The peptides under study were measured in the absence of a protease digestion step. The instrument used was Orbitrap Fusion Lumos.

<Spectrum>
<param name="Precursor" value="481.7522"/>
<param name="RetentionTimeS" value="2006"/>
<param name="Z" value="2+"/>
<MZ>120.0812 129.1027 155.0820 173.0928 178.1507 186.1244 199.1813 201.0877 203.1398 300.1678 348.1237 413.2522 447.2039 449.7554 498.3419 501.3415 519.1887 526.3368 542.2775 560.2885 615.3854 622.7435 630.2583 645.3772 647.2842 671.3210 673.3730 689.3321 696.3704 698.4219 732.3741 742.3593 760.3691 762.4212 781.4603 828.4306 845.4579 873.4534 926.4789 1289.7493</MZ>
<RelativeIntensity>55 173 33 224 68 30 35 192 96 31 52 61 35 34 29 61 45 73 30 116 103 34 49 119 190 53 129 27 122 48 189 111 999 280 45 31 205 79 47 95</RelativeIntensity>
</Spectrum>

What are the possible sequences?
1. AEM(+15.99)NGKLIA, almost certain

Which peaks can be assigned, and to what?
760.3691 → b7
762.4212 → y7
173.0928 → a2
845.4579 → a8
201.0877 → b2
647.2842 → b6
732.3741 → a7
696.3704 → b7-CH4SO
742.3593 → b7-H2O
615.3854 → y6
203.1398 → y2
873.4534 → b8
501.3415 → y5
413.2522 → int(NGKL)
348.1237 → b3
630.2583 → b6-NH3
698.4219 → y7-CH4SO
519.1887 → b5
447.2039 → int(M(+15.99)NGK)
449.7554 → p-CH4SO++
300.1678 → int(NGK)
186.1244 → int(GK)